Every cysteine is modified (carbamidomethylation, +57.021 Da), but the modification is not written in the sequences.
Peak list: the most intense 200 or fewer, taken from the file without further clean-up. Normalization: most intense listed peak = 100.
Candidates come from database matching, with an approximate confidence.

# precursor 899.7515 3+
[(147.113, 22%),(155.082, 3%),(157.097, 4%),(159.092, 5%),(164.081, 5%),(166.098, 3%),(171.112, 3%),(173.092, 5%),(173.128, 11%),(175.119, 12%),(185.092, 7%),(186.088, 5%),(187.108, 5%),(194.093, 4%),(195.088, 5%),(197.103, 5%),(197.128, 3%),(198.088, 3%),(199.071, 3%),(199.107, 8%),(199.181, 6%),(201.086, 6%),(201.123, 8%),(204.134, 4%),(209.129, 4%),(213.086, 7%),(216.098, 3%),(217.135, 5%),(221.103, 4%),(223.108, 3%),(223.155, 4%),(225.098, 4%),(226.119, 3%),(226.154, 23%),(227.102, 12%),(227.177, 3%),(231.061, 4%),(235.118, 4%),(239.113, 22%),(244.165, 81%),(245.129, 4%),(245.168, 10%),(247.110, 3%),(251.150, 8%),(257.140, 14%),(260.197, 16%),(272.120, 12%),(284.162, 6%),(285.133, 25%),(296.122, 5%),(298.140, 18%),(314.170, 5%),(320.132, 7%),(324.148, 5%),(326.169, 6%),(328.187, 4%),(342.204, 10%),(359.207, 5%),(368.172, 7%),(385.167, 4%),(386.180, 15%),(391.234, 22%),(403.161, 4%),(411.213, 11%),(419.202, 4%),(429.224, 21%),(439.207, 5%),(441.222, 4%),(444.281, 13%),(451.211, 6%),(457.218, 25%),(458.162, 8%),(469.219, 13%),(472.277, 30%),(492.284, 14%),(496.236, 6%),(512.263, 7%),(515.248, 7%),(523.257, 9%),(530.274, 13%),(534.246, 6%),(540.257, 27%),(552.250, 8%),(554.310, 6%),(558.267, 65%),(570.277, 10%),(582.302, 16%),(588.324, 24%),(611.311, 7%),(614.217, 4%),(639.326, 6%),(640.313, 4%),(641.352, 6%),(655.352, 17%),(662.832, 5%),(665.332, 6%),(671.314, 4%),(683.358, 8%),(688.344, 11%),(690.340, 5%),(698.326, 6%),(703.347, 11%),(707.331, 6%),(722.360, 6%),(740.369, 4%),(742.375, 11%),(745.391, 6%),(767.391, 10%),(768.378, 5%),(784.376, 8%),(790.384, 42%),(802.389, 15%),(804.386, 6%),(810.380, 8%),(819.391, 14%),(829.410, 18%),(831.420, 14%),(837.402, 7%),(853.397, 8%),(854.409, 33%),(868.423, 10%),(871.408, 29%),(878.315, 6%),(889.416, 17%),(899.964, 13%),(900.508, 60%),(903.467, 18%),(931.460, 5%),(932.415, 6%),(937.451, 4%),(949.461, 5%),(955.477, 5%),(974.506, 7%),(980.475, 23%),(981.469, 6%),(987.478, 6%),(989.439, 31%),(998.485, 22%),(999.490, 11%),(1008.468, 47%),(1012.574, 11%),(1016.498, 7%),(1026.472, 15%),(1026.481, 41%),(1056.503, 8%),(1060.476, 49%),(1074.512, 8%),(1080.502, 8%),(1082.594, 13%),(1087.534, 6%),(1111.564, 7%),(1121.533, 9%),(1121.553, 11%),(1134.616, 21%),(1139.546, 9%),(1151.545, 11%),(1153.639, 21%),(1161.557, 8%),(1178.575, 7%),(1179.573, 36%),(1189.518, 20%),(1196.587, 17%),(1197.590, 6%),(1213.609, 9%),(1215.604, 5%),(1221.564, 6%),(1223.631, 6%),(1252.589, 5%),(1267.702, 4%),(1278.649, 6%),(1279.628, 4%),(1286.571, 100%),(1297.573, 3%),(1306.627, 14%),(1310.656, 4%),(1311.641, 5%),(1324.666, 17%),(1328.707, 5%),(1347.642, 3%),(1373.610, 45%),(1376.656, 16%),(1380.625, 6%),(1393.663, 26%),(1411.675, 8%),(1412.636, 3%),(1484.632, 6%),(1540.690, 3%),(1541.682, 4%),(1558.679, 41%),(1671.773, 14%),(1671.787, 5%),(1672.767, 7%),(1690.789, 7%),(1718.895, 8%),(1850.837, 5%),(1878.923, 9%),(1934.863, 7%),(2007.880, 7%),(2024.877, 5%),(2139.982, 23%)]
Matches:
#1 ATFHTPFSHLGQSPEACSSYTFPK (confidence 99%)
Modifications: only the fixed ones
Precursor mass error: -0.1 ppm
Explained intensity: 54%
Peak annotations:
y11	1286.57
y2	244.17
b5	558.27
y9	1060.48
b9-H2O	1008.47
y12	1373.61
y14	1558.68
b9	1026.48
y8	989.44
b8-H2O	871.41
b5-H2O	540.26
b13-H2O	1393.66
int. FH	285.13
b4	457.22
y19	2139.98
y2-H2O	226.15
int. HT	239.11
y3	391.23
a9	998.49
y1	147.11
a4	429.22
y10	1189.52
int. PEA	298.14
y7	829.41
y5	655.35
b8	889.42
b11	1196.59
int. PFSHL	582.30
int. TFH	386.18
b7	802.39
b12-H2O	1306.63
y15	1671.77
int. FH-CO	257.14
y4	492.28
b15++	819.39
int. PFSH	469.22
a5	530.27
int. PE	227.10
y6	742.38
a9 isotope	999.49
b10-H2O	1121.55
y2 isotope	245.17
b10++	570.28
b15-H2O++	810.38
int. HL	251.15
int. TP	199.11
b7-H2O	784.38
b13	1411.68
y15 isotope	1672.77
int. SP	185.09
b16-H2O	1690.79
b11-H2O	1178.58
int. TFH-H2O	368.17
b11 isotope	1197.59
int. PFSHLG	639.33
y13-NH3	1484.63
int. EA	201.09
b12++	662.83
b19-H2O	2024.88
b17-H2O	1850.84
b4-H2O	439.21
b2	173.09
int. GQ	186.09
int. SH-CO	197.10
int. PF-CO	217.14
int. PF	245.13
int. HT-H2O	221.10
int. HL-CO	223.16
int. SH	225.10
int. SP-CO	157.10
y14-H2O isotope	1541.68
int. QS	216.10
int. LG	171.11
y14-H2O	1540.69
int. QS-H2O	198.09
b2-H2O	155.08

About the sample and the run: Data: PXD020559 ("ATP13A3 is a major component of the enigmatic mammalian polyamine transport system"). Sample: Cricetulus griseus. Protein digestion was performed with trypsin. The spectra were recorded on Q Exactive HF. Where isotope peaks gave a fragment's charge, it was converted to its singly charged m/z.